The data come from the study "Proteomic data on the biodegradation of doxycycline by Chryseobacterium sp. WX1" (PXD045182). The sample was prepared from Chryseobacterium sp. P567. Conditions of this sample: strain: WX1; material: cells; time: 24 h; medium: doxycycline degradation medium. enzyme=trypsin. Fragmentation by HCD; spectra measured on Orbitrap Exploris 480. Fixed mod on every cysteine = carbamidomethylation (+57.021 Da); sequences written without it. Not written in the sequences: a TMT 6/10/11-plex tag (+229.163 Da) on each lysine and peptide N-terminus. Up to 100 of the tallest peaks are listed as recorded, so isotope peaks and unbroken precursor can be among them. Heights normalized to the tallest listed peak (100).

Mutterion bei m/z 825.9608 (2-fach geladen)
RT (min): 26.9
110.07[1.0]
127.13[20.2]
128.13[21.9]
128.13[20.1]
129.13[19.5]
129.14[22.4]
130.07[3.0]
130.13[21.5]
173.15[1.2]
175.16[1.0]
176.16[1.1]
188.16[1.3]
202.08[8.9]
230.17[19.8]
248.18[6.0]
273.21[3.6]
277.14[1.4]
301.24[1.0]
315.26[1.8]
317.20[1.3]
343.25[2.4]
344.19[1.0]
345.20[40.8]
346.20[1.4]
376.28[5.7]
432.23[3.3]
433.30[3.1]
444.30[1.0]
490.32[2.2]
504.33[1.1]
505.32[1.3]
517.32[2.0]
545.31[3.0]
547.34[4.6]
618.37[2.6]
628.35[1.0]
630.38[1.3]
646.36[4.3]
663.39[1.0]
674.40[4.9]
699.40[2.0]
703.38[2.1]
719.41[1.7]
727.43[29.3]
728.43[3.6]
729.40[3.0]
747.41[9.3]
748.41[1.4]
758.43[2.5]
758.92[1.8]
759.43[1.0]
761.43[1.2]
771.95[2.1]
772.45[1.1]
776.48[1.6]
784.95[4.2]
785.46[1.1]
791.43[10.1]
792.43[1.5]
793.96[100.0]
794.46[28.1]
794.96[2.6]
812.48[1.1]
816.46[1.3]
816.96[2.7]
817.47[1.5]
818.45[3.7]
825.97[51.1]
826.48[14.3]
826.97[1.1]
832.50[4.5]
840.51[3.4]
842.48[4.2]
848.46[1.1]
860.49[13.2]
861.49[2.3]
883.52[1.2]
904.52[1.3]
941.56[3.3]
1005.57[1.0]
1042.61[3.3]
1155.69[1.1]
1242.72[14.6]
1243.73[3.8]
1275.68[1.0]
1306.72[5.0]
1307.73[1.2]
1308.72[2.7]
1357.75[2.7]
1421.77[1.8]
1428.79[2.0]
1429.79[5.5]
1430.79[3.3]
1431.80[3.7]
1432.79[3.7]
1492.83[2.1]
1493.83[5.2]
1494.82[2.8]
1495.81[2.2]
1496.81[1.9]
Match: N[Deamidated]SLTTLPM[Oxidation]GGGK, probability 95%
Modifications: deamidation on N1 and oxidation on M8
Formula: C65[13C]8H125N15[15N]2O23S
Mass error: +0.4 ppm
Intensity explained: 72%
Cleavages seen: 10 of 11
Observed mass: 1649.907 Da
Peak assignments: 793.96 precursor-CH4SO++, 345.20 b1+, 727.43 y6-CH4SO+, 794.46 precursor-CH4SO++ isotope, 129.14 reporter, 128.13 reporter, 130.13 reporter, 127.13 reporter, 128.13 reporter, 230.17 whole tag, 129.13 reporter, 1242.72 y11-CH4SO+, 860.49 b6+, 791.43 y6+, 747.41 b5+, 376.28 y1+, 1306.72 y11+, 547.34 y4+, 832.50 a6+, 646.36 b4+, 842.48 b6-H2O+, 1243.73 y11-CH4SO+ isotope, 728.43 y6-CH4SO+ isotope, 840.51 y7-CH4SO+, 941.56 y8-CH4SO+, 1042.61 y9-CH4SO+, 432.23 b2+, 433.30 y2+, 545.31 b3+, 729.40 b5-H2O+, 794.96 precursor-CH4SO++ 2nd isotope, 861.49 b6+ isotope, 490.32 y3+, 517.32 a3+, 719.41 a5+, 792.43 y6+ isotope, 748.41 b5+ isotope, 346.20 b1+ isotope, 904.52 y7+, 317.20 a1+, 630.38 y5-CH4SO+, 1307.73 y11+ isotope, 1155.69 y10-CH4SO+, 1005.57 y8+, 628.35 b4-H2O+